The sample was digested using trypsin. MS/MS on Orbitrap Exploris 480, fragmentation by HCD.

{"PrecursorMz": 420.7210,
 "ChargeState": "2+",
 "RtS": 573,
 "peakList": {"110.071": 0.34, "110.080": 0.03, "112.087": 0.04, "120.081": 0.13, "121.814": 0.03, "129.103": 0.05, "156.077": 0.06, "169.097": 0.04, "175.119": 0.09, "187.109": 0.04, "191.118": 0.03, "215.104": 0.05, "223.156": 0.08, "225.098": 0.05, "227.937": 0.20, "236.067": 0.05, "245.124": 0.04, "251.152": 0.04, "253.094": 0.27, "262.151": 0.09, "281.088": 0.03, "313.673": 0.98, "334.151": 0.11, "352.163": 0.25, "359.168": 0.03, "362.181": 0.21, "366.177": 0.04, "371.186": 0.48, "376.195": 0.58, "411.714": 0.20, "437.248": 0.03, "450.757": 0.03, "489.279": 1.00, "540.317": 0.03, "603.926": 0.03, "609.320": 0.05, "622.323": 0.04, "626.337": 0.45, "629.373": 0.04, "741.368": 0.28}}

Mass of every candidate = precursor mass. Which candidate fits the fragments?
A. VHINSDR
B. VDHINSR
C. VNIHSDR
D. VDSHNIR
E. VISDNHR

Option: B; peptide: VDHINSR. The b and y ions that match come to 3 for A, 10 for B, 3 for C, 6 for D and 3 for E.

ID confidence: very strong
Marked peaks:
imm H: 110.071
imm R-NH3: 112.087
y1: 175.119
a2: 187.109
b2: 215.104
int. HI-CO: 223.156
int. DH-CO: 225.098
y2-NH3: 245.124
int. HI: 251.152
int. DH: 253.094
y2: 262.151
y5(2+): 313.673
b3-H2O: 334.151
b3: 352.163
y3-NH3: 359.168
y6-H2O(2+): 362.181
int. DHI: 366.177
y6(2+): 371.186
y3: 376.195
p-H2O(2+): 411.714
y4: 489.279
y5: 626.337
y6: 741.368